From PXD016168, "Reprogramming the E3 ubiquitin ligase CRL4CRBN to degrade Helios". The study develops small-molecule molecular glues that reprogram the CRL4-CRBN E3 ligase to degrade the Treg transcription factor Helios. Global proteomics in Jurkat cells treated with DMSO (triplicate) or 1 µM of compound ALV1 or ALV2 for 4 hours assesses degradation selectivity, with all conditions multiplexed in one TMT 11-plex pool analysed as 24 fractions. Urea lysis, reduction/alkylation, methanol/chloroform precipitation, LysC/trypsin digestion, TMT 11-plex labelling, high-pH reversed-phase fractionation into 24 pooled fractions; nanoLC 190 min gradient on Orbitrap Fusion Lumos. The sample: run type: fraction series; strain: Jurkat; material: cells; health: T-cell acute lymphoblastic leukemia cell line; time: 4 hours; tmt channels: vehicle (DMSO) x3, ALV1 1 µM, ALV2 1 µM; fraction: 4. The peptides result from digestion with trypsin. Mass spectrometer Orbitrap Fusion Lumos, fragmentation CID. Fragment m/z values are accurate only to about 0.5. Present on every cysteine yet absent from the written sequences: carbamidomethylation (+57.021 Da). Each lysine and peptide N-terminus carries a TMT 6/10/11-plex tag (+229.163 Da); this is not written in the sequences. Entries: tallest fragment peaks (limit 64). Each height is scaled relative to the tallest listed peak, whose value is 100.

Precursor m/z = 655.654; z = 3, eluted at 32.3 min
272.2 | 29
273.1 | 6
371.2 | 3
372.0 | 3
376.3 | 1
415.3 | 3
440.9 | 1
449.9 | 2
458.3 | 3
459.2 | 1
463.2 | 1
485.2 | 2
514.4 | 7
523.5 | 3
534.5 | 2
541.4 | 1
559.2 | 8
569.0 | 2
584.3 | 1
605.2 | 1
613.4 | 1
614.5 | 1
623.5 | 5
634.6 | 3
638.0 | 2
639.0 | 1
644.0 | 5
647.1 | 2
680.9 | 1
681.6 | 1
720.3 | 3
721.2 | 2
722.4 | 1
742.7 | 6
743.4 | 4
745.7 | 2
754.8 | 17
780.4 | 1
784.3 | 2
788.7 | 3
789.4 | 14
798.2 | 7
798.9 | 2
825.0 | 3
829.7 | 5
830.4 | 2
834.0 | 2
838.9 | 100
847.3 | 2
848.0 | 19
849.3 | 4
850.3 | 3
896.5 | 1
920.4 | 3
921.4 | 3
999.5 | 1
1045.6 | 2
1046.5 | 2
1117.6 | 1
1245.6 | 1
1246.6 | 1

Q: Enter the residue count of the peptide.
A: It has 16 residues.

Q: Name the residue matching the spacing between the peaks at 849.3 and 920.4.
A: It works out to 71.1, which fits alanine (A) (residue mass 71.0).

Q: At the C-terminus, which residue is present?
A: R = arginine.

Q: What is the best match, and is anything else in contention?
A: LAAQESSEAEDM(+15.99)SVPR
Match probability: 99%
Next best: none in contention

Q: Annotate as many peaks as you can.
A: 838.9 = b14-H2O 2+, 272.2 = y2, 754.8 = b12 2+, 514.4 = b8-H2O 2+, 623.5 = b10 2+, 849.3 = y7, 371.2 = y3, 523.5 = b8 2+, 920.4 = y8, 720.3 = y6, 458.3 = y4, 569.0 = y10 2+, 1045.6 = b8, 847.3 = b14 2+, 1245.6 = b10

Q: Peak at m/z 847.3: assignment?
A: The m/z 847.3 peak is b14 2+, meaning the first 14 residues (LAAQESSEAEDMSV), charge 2+.